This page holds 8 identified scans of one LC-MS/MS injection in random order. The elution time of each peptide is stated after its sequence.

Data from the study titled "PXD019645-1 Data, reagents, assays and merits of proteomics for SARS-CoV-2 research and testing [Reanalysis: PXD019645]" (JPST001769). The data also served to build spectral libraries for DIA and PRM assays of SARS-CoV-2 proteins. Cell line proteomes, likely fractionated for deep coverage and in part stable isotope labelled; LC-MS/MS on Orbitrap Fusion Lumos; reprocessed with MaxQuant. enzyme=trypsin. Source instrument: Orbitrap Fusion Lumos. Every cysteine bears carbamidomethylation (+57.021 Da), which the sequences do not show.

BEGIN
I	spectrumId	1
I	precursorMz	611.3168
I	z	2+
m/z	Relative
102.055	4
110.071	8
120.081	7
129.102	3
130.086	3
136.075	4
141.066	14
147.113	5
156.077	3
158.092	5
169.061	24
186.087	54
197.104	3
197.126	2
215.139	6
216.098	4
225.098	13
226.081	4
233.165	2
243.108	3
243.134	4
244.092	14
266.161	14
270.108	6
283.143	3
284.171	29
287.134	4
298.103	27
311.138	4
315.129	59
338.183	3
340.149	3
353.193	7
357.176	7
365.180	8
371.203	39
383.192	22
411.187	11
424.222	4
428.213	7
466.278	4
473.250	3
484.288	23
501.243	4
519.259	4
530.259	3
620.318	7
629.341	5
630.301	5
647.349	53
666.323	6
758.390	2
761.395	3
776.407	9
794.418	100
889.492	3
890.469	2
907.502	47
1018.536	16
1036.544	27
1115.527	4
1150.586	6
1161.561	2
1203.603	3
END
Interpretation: ANELFYLSHK - 0.99
Peak identities:
E immonium: 102.055
H immonium: 110.071
F immonium: 120.081
y1-H2O: 129.102
y1-NH3: 130.086
Y immonium: 136.075
y1: 147.113
a2: 158.092
b2-NH3: 169.061
b2: 186.087
internal SH-CO: 197.104
internal EL-CO: 215.139
internal NE-CO: 216.098
internal SH: 225.098
internal NE-H2O: 226.081
internal EL: 243.134
internal NE: 244.092
y2-H2O: 266.161
internal FY-CO: 283.143
y2: 284.171
a3: 287.134
b3-NH3: 298.103
internal FY: 311.138
b3: 315.129
internal LSH: 338.183
y3-H2O: 353.193
internal NEL: 357.176
y3: 371.203
b4-NH3: 411.187
internal LFY: 424.222
b4: 428.213
y4-H2O: 466.278
y4: 484.288
internal YLSH: 501.243
y5-H2O: 629.341
y5: 647.349
y6-H2O: 776.407
y6: 794.418
y7-H2O: 889.492
y7-NH3: 890.469
y7: 907.502
y8-H2O: 1018.536
y8: 1036.544
y9: 1150.586
tR = 8.1 min

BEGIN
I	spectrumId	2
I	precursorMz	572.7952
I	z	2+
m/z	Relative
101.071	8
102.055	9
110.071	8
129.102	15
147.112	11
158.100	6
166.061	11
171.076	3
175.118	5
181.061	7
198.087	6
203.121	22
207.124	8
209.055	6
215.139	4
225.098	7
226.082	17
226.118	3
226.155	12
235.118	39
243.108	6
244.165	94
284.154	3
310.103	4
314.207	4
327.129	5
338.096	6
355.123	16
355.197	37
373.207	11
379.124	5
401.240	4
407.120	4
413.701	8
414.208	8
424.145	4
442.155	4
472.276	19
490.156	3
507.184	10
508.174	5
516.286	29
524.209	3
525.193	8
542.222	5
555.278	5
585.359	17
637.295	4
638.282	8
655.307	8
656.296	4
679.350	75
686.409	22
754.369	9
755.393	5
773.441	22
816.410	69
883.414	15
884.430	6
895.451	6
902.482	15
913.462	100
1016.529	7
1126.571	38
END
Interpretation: QNESTIVEPK - 0.99
Peak identities:
a1: 101.071
E immonium: 102.055
y1-H2O: 129.102
y1: 147.112
b2-H2O: 225.098
b2-NH3: 226.082
y2-H2O: 226.155
b2: 243.108
y2: 244.165
internal TIV: 314.207
b3-NH3: 355.123
y3-H2O: 355.197
y3: 373.207
internal STIV: 401.240
b4-NH3: 442.155
y4: 472.276
b5-H2O: 542.222
y5: 585.359
b6-H2O: 655.307
y6: 686.409
b7-H2O: 754.369
y7: 773.441
b8-H2O: 883.414
y8: 902.482
y9: 1016.529
tR = 5.0 min

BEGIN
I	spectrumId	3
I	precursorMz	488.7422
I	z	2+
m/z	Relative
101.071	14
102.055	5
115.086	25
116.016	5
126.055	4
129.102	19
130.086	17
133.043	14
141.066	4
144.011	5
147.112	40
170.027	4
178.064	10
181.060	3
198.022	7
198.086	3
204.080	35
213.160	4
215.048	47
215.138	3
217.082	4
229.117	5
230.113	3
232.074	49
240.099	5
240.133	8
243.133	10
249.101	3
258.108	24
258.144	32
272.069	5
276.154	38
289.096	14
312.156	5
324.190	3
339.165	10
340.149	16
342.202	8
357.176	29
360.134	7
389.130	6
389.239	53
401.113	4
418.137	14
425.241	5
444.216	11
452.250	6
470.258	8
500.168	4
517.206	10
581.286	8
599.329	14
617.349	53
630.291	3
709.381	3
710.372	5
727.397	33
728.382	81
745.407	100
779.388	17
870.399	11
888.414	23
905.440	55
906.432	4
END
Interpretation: ACQEVLEK - 0.99
Peak identities:
Q immonium: 101.071
E immonium: 102.055
y1-H2O: 129.102
y1-NH3: 130.086
C(cam) immonium: 133.043
y1: 147.112
a2: 204.080
internal VL: 213.160
internal LE-CO: 215.138
internal EV: 229.117
internal QE-CO: 230.113
b2: 232.074
internal QE-H2O: 240.099
internal LE: 243.133
internal QE: 258.108
y2-H2O: 258.144
y2: 276.154
internal CQ: 289.096
internal EVL-H2O: 324.190
internal QEV-H2O: 339.165
internal EVL: 342.202
internal QEV: 357.176
b3: 360.134
y3: 389.239
internal CQE: 418.137
y7-H2O 2+: 444.216
internal QEVL: 470.258
internal CQEV: 517.206
y5: 617.349
y6-H2O: 727.397
y6-NH3: 728.382
y6: 745.407
y7-NH3: 888.414
y7: 905.440
tR = 3.9 min

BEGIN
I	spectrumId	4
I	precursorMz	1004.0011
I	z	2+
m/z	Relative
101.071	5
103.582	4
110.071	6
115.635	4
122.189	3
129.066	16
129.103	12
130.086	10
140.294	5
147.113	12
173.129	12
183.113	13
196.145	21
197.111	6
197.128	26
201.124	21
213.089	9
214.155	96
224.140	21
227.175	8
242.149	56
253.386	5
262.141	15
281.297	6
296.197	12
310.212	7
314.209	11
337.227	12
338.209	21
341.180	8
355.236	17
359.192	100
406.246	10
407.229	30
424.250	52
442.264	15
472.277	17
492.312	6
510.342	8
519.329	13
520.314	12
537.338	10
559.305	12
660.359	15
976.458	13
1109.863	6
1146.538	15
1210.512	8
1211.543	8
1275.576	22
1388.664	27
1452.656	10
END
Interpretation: QIISILESM(+15.99)SNDTSLPDK - 0.99
Peak identities:
a1: 101.071
y1-H2O: 129.103
y1-NH3: 130.086
y1: 147.113
internal IS-CO: 173.129
internal IS-H2O: 183.113
internal IS: 201.124
internal PD: 213.089
a2: 214.155
b2-H2O: 224.140
internal II: 227.175
b2: 242.149
y2: 262.141
internal IIS-H2O: 296.197
internal IIS: 314.209
b3-H2O: 337.227
b3-NH3: 338.209
y3-H2O: 341.180
b3: 355.236
y3: 359.192
b4-H2O: 424.250
b4: 442.264
y4: 472.277
b5-H2O: 537.338
y5: 559.305
y6: 660.359
y9: 976.458
y11: 1210.512
y12-CH4SO: 1275.576
y13-CH4SO: 1388.664
y13: 1452.656
tR = 12.5 min

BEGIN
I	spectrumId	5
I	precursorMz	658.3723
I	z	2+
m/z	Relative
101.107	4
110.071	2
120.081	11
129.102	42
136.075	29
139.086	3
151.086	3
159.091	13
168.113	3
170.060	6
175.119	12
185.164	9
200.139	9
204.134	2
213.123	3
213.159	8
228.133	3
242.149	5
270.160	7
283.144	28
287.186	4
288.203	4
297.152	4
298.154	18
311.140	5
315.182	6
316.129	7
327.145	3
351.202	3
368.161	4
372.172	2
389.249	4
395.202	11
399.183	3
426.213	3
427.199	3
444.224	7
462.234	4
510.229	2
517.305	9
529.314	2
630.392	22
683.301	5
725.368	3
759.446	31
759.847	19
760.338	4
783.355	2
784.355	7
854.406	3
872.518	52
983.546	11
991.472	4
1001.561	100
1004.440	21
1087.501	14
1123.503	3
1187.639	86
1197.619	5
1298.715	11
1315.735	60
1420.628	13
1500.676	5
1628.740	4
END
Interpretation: KWEIELQTLR - 0.99
Peak identities:
a1: 101.107
W immonium: 159.091
y1: 175.119
internal LQ: 242.149
a2: 287.186
y2: 288.203
b2-NH3: 298.154
b2: 315.182
internal WE: 316.129
y3: 389.249
b3-H2O: 426.213
b3-NH3: 427.199
b3: 444.224
y4: 517.305
y5: 630.392
y7: 872.518
y8-H2O: 983.546
y8: 1001.561
y9: 1187.639
precursor: 1315.735
tR = 10.4 min

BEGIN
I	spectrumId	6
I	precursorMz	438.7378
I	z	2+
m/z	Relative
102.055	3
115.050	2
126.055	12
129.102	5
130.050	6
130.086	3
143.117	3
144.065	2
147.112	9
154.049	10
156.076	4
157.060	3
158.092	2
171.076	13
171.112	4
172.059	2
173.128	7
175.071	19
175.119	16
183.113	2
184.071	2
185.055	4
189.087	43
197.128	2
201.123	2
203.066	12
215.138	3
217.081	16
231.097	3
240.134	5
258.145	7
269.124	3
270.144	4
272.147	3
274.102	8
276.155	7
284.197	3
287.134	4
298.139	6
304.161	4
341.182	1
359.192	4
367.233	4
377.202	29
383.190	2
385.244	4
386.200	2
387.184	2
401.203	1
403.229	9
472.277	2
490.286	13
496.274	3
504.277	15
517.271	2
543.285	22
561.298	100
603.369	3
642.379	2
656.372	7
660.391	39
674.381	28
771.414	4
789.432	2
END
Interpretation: SEGLITEK - 0.99
Peak identities:
E immonium: 102.055
y1-H2O: 129.102
y1-NH3: 130.086
y1: 147.112
a2: 189.087
b2: 217.081
y2-H2O: 258.145
b3: 274.102
y2: 276.155
internal GLI: 284.197
y3-H2O: 359.192
y3: 377.202
internal GLIT: 385.244
b4: 387.184
y4-H2O: 472.277
y4: 490.286
y5: 603.369
y6-H2O: 642.379
y6: 660.391
y7: 789.432
tR = 5.2 min

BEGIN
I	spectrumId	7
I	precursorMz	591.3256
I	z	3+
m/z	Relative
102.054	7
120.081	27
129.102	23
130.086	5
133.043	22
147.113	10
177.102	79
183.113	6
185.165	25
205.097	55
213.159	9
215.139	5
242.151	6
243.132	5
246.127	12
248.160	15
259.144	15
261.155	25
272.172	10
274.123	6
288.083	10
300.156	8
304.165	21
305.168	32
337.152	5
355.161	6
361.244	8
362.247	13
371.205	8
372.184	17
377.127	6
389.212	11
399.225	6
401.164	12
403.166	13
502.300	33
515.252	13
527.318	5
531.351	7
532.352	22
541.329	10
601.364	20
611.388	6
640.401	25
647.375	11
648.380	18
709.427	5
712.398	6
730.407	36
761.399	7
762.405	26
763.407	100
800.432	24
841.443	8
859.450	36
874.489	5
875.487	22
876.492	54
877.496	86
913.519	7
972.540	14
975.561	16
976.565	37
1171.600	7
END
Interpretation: LKGELVCLEEVLQNK - 0.99
Peak identities:
E immonium: 102.054
y1-H2O: 129.102
y1-NH3: 130.086
C(cam) immonium: 133.043
y1: 147.113
y2: 261.155
internal GEL: 300.156
y3-H2O: 371.205
y3-NH3: 372.184
y3: 389.212
internal GELV: 399.225
internal CLE: 403.166
y4: 502.300
b5: 541.329
y5: 601.364
b6: 640.401
y6-H2O: 712.398
y6: 730.407
b7: 800.432
y7-H2O: 841.443
y7: 859.450
b8: 913.519
y8: 972.540
b10: 1171.600
tR = 12.4 min

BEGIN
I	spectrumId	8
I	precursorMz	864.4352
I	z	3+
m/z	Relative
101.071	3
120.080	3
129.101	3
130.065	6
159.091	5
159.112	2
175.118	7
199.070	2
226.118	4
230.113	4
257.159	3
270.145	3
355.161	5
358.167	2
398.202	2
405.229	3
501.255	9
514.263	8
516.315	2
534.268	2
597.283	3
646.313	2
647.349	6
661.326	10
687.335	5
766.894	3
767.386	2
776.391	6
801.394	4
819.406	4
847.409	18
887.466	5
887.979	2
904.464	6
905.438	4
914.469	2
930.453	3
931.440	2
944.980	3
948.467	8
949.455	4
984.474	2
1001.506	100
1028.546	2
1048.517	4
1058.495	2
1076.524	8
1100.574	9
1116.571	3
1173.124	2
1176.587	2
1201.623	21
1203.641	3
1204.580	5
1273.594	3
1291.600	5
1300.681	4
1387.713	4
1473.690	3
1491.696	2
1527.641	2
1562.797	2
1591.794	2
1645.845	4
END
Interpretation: DRLEFWTQQSVTVPQELEMVR - 0.99
Peak identities:
Q immonium: 101.071
F immonium: 120.080
W immonium: 159.091
y1: 175.118
internal PQ: 226.118
internal TQ: 230.113
y2-NH3: 257.159
internal PQE: 355.161
y3: 405.229
y8 2+: 501.255
b4: 514.263
y4: 534.268
internal PQELE: 597.283
b10 2+: 646.313
y5: 647.349
b5: 661.326
b11-NH3 2+: 687.335
y6: 776.391
b6: 847.409
y7: 904.464
b7-H2O: 930.453
b7-NH3: 931.440
b7: 948.467
y8-NH3: 984.474
y8: 1001.506
a8: 1048.517
b8-H2O: 1058.495
b8: 1076.524
y9: 1100.574
y10: 1201.623
b9: 1204.580
b10-H2O: 1273.594
b10: 1291.600
y11: 1300.681
y12: 1387.713
b12-H2O: 1473.690
b12: 1491.696
tR = 14.8 min